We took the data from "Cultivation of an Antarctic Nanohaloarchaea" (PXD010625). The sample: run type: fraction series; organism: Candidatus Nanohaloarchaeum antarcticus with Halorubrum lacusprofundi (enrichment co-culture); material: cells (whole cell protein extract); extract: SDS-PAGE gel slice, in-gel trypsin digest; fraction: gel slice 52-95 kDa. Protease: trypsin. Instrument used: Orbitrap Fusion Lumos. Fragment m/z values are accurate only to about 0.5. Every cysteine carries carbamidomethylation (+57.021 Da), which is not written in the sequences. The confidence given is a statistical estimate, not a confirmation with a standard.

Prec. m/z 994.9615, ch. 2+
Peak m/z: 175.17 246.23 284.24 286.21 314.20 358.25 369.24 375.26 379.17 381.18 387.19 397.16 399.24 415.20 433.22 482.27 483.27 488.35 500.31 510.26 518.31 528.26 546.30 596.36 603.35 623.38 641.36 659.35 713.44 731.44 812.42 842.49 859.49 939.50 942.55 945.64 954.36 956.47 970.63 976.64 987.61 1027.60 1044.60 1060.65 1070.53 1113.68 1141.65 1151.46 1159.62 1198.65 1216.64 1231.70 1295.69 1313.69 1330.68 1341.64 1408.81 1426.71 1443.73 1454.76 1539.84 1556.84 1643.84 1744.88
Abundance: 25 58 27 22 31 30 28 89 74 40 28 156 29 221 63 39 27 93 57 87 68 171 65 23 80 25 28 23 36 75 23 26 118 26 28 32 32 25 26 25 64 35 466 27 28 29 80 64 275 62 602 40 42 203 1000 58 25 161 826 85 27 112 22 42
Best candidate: EDSTIINGN(+0.98)GQQQDIEAR 0.99
PTMs: deamidation on N9; Chemical formula: C79H129N25O35; Calculated monoisotopic mass: 1987.9083 Da; Error: +0.1 ppm; Intensity explained: 80%; Cleavages seen: 15 of 17; Precursor neutral mass: 1987.908 Da; Residues whose order the peaks leave open: E1-D2, S3-T4
What each peak is: y12 = 1330.68; y13 = 1443.73; y11 = 1216.64; y9 = 1044.60; y10 = 1159.62; b4-H2O = 415.20; y12-NH3 = 1313.69; b5-H2O = 528.26; y13-NH3 = 1426.71; y7 = 859.49; y14 = 1556.84; y4 = 488.35; y3 = 375.26; y10-H2O = 1141.65; y5 = 603.35; y6 = 731.44; a5 = 518.31; b5 = 546.30; y8 = 987.61; b4 = 433.22; y11-H2O = 1198.65; y2 = 246.23; y16 = 1744.88; y9-NH3 = 1027.60; b3-H2O = 314.20; y3-NH3 = 358.25; b11-NH3 = 1113.68; b6-H2O = 641.36; y14-NH3 = 1539.84; y7-NH3 = 842.49; y1 = 175.17; b8-H2O = 812.42; b6 = 659.35